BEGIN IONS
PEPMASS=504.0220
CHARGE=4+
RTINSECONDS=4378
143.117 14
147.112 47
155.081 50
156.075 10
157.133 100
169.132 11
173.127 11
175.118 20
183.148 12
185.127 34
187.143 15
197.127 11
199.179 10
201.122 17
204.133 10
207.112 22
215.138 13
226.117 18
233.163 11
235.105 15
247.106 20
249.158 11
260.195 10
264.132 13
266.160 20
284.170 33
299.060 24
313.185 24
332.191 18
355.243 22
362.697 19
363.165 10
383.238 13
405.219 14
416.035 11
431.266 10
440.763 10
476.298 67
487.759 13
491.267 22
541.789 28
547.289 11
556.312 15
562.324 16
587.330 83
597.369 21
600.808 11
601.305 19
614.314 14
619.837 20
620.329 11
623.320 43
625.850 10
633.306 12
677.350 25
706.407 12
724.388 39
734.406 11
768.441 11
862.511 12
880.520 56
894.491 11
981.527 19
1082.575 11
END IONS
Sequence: AIQYAIDN(deam)DKPSVTLVHK
Probability correct: 0.98
Formula: C90H145N23O29; Monoisotopic mass: 2012.0579 Da; Intensity explained: 33%; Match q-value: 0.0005; Measured neutral mass: 2012.059 Da
Peaks accounted for:
y1 147.112
y2 284.170
y3 383.238
y5 597.369
y8 880.520
y8++ 440.763
y10++ 562.324
y11++ 619.837
y12++ 677.350
b2 185.127
b3 313.185
b5 547.289
y2-H2O 266.160
y8-H2O 862.511
a2 157.133
QYA internal 363.165

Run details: Proteolysis was carried out with trypsin. Acquired on Q Exactive Plus with HCD.